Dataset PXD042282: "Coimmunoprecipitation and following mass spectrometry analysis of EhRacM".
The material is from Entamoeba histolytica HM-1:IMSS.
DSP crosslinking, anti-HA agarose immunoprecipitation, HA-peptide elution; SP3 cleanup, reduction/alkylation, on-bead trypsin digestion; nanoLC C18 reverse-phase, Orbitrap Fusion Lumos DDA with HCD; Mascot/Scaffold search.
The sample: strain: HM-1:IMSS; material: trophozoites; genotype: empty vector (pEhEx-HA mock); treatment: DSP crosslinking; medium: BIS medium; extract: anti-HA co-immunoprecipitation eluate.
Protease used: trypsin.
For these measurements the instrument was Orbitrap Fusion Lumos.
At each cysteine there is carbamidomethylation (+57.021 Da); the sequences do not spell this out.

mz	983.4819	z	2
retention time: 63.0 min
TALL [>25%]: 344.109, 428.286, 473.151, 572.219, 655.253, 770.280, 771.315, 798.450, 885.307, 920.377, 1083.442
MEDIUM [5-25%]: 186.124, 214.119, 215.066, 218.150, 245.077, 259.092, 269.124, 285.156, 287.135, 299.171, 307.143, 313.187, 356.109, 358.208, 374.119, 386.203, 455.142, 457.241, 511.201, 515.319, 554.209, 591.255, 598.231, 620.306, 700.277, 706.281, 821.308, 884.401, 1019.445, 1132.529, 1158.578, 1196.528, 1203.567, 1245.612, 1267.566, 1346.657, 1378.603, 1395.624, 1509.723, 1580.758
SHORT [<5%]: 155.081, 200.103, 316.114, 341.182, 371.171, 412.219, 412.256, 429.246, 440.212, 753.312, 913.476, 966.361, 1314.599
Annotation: y2+ +AK (218.15), y4+ +PL (428.29), y5+ +S (515.32), y7+ +PW (798.45), y8+ +D (913.48), y11+ +GST (1158.58), y12+ +S (1245.61), y13+ +T (1346.66), y14+ +Y (1509.72), y15+ +A (1580.76), b3+ +ATN (287.14), b4+ +V (386.20), b5+ +A (457.24), b6+ +Y (620.31), b2-H2O+ (155.08), b3-H2O+ (269.12), b5-NH3+ (440.21), a4+ (358.21), a5+ (429.25), int(NVA) (285.16), int(PWS) (371.17)
Top candidate: ATNVAYTSGSTDPWSPLAK (0.99)
Monoisotopic mass: 1964.9480 Da | Precursor error: +0.6 ppm | Bond coverage: 11 of 18 | From protein: Serine carboxypeptidase (S28) family protein (EHI_054530, C4M2I4) | Position in protein: 393-411